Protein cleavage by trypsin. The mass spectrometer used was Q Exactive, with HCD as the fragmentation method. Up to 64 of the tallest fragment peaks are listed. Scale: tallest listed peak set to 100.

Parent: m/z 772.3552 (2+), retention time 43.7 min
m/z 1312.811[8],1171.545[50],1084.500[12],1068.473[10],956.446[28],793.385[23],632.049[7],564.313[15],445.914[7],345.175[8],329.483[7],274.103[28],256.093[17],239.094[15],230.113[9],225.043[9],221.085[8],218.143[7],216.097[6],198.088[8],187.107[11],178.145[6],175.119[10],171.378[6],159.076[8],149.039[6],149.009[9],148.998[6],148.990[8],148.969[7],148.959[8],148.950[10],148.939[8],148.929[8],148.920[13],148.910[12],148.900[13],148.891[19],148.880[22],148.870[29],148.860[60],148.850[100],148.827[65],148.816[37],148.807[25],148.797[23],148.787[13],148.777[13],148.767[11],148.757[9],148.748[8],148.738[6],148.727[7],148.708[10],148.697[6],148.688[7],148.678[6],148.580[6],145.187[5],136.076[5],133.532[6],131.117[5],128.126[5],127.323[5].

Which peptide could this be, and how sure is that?
ASDVSQYNDEFLR, probability 99%

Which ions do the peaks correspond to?
y1 175.119
y4 564.313
y6 793.385
y7 956.446
y8 1084.500
y9 1171.545
b2 159.076
b3 274.103
b3-H2O 256.093
imm Y 136.076